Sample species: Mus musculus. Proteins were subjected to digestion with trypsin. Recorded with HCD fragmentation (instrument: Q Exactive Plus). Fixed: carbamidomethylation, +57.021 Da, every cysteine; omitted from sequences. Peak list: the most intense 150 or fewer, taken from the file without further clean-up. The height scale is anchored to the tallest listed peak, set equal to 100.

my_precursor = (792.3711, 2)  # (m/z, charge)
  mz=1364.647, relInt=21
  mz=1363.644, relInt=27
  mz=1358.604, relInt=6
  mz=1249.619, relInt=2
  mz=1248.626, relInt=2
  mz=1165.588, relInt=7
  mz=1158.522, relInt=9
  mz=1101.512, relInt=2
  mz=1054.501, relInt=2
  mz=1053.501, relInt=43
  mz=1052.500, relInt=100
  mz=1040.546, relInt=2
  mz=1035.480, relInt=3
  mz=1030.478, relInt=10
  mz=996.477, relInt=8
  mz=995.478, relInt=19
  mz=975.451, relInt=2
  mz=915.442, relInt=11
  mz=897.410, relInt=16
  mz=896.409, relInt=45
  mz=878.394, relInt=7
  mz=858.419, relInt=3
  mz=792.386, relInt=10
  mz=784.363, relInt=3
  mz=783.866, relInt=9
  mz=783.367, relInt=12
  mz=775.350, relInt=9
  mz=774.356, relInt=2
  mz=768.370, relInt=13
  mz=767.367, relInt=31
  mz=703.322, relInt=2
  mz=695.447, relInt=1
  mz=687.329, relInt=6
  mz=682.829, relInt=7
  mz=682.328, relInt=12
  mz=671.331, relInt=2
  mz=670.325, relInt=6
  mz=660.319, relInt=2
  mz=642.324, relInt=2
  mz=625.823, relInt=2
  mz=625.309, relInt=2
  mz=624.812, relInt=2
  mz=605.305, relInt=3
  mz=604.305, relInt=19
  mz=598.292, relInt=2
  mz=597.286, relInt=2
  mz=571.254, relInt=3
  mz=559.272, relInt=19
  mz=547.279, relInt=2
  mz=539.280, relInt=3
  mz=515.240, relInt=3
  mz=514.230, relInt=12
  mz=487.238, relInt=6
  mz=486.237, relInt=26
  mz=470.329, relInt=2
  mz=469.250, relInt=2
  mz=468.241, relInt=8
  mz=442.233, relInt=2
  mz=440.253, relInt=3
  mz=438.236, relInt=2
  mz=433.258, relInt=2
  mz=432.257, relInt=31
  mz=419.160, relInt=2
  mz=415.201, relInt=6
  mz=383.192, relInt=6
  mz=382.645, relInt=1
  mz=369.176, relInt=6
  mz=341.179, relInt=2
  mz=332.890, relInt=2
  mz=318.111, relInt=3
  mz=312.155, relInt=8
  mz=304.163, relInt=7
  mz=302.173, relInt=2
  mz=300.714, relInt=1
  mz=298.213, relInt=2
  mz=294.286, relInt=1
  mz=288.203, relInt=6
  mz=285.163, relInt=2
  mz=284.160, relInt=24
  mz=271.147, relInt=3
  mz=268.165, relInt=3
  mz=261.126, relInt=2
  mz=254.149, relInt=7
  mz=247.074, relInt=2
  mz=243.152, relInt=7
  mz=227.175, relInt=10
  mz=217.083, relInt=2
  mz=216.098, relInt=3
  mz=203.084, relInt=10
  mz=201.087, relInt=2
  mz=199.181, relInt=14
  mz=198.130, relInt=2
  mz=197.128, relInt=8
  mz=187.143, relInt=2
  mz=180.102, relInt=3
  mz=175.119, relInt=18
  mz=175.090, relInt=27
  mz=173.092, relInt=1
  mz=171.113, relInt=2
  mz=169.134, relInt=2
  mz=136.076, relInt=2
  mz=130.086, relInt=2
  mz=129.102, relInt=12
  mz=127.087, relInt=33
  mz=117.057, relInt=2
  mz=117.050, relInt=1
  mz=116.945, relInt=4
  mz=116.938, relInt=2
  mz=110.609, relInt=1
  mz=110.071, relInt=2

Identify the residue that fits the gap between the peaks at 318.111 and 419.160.
The separation is 101.049, consistent with threonine (T) at residue mass 101.048.

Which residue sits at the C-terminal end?
Arginine, R.

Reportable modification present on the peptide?
Modifications to report: none.

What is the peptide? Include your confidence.
AMDTLGVEYGDKER
Probability: 0.99

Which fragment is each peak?
1052.500: y9; 896.409: y7; 1053.501: y9 iso1; 767.367: y6; 432.257: y3; 175.090: a2; 1363.644: y12-H2O; 1364.647: y12-H2O iso1; 995.478: y8; 604.305: y5; 175.119: y1; 897.410: y7 iso1; 768.370: y6 iso1; 783.367: precursor-H2O²⁺; 682.328: y12-H2O²⁺; 514.230: b5-H2O; 203.084: b2; 783.866: precursor-H2O²⁺ iso1; 996.477: y8 iso1; 1165.588: y10; 878.394: y7-H2O; 304.163: y2; 682.829: y12-H2O²⁺ iso1; 670.325: b7-H2O; 784.363: precursor-H2O²⁺ iso2; 571.254: b6-H2O; 1035.480: y9-NH3; 318.111: b3; 605.305: y5 iso1; 625.309: y11-NH3²⁺; 1054.501: y9 iso2; 1248.626: y11-H2O; 624.812: y11-H2O²⁺; 136.076: Imm-Y; 433.258: y3 iso1; 547.279: y4; 217.083: int. DT; 1249.619: y11-H2O iso1; 419.160: b4; 171.113: int. LG; 247.074: int. MD; 671.331: b7-H2O iso1

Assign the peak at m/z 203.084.
The peak at m/z 203.084 is the ion b2, which here means the first 2 residues (AM), charge 1+.